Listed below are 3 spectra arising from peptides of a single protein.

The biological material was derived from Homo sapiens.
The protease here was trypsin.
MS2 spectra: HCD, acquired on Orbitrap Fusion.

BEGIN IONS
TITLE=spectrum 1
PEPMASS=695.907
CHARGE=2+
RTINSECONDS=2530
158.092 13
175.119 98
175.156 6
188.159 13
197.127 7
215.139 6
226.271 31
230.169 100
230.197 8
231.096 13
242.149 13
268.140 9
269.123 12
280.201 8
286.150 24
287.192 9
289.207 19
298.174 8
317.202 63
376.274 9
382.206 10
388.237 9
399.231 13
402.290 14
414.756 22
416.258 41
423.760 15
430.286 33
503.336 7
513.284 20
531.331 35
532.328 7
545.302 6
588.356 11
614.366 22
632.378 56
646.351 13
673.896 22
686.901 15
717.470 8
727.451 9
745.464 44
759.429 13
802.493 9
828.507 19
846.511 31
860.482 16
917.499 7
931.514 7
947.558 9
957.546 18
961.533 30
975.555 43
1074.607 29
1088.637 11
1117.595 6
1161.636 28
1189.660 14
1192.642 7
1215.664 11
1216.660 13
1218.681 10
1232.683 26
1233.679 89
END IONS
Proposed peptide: [TMT6plex]-SLTTITELQR
Reliability: firm, 99%
Marked peaks: 230.169: whole tag | 175.119: y1 | 317.202: b1 | 632.378: b4 | 745.464: b5 | 975.555: b7 | 416.258: y3 | 531.331: b3 | 430.286: b2 | 846.511: b6 | 961.533: y8 | 1074.607: y9 | 286.150: y2-NH3 | 614.366: b4-H2O | 828.507: b6-H2O | 289.207: a1 | 957.546: b7-H2O | 860.482: y7 | 686.901: parent-H2O++ | 402.290: a2 | 759.429: y6 | 646.351: y5 | 242.149: int(LQ) | 399.231: y3-NH3 | 158.092: y1-NH3 | 231.096: int(TE) | 1088.637: b8 | 947.558: a7 | 727.451: b5-H2O | 717.470: a5 | 503.336: a3 | 197.127: int(LT-H2O) | 215.139: int(LT) | 545.302: y4

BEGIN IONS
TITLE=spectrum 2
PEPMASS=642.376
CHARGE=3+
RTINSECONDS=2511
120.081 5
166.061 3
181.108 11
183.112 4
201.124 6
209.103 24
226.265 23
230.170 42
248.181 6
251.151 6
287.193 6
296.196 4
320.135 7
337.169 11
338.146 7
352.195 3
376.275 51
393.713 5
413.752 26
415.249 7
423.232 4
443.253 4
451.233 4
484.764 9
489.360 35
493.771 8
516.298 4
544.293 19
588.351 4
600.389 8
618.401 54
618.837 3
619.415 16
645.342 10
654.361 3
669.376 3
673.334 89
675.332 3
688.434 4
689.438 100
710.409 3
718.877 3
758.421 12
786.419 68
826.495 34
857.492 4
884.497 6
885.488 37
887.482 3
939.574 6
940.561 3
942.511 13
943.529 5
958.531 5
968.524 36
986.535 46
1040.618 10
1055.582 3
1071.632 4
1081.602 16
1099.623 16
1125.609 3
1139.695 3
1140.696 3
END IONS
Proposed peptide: [TMT6plex]-GQEEIVTLHAEIK[TMT6plex]
Reliability: firm, 99%
Marked peaks: 689.438: y4 | 673.334: b4 | 786.419: b5 | 618.401: y3 | 376.275: y1 | 986.535: b7 | 230.170: whole tag | 885.488: b6 | 968.524: b7-H2O | 489.360: y2 | 826.495: y5 | 413.752: y5++ | 209.103: int(HA) | 544.293: b3 | 1081.602: b8-H2O | 1099.623: b8 | 758.421: a5 | 181.108: int(HA-CO) | 645.342: a4 | 1040.618: y7 | 600.389: y3-H2O | 415.249: b2 | 338.146: int(HAE) | 320.135: int(HAE-H2O) | 251.151: int(LH) | 939.574: y6 | 201.124: int(VT) | 287.193: b1 | 423.232: int(TLHA) | 183.112: int(VT-H2O) | 857.492: a6 | 516.298: a3 | 718.877: b11++ | 1140.696: y8 iso1 | 352.195: int(TLH) | 618.837: b9++ | 654.361: b10++ | 1139.695: y8

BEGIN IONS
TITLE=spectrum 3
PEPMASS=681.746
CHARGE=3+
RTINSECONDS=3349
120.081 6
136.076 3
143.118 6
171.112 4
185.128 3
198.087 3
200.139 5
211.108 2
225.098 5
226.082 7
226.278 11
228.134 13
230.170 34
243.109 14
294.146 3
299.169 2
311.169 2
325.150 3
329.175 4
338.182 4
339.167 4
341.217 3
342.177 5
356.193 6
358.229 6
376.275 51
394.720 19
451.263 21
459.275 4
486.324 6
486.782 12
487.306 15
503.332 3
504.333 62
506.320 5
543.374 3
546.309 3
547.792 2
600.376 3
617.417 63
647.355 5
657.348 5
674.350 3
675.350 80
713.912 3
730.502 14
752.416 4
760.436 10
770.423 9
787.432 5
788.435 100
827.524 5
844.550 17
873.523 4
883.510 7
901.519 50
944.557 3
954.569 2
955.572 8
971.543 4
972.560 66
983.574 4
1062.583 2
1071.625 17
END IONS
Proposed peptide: [TMT6plex]-QTSEILAVQNLLQK[TMT6plex]
Reliability: firm, 99%
Marked peaks: 788.435: b5 | 675.350: b4 | 972.560: b7 | 617.417: y3 | 504.333: y2 | 376.275: y1 | 901.519: b6 | 230.170: whole tag | 1071.625: b8 | 844.550: y5 | 487.306: y2-NH3 | 243.109: int(QN) | 730.502: y4 | 228.134: int(VQ) | 760.436: a5 | 770.423: b5-H2O | 955.572: y6-NH3 | 883.510: b6-H2O | 486.324: y2-H2O | 358.229: b1 | 356.193: int(QNL) | 143.118: int(AV-CO) | 647.355: a4 | 342.177: int(VQN) | 827.524: y5-NH3 | 200.139: int(VQ-CO) | 459.275: b2 | 171.112: int(AV) | 873.523: a6 | 546.309: b3 | 341.217: int(NLL) | 185.128: int(LA) | 944.557: a7 | 299.169: int(AVQ)

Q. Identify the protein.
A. Uveal autoantigen with coiled-coil domains and ankyrin repeats (UACA, Q9BZF9).

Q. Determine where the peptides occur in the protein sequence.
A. GQEEIVTLHAEIK (956-968), QTSEILAVQNLLQK (1096-1109), SLTTITELQR (1296-1305).

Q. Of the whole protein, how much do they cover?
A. covered=37; length=1416 residues; coverage=3%